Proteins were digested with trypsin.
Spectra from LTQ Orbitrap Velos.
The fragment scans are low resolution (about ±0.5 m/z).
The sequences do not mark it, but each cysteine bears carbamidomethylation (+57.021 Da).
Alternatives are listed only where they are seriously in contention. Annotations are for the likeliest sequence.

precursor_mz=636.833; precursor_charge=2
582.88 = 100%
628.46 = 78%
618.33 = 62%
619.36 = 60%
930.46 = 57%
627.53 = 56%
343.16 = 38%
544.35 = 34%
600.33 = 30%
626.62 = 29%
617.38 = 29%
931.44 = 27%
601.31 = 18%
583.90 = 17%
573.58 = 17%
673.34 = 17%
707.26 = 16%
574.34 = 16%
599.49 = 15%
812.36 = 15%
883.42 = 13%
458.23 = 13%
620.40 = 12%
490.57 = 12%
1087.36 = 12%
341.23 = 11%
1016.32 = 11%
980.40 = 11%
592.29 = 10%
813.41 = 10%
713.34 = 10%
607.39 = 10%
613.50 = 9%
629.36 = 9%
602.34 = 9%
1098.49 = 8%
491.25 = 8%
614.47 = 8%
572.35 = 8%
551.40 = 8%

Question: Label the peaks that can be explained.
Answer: y9 (930.46), parent-H2O^2 (627.53), b3 (343.16), b6 (600.33), y9 13C (931.44), y6 (673.34), b8 (812.36), b9 (883.42), b8 13C (813.41), b7 (713.34), b11 (1098.49), a6 (572.35)

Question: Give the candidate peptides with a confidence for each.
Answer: RADAGEIVASQR (almost certain)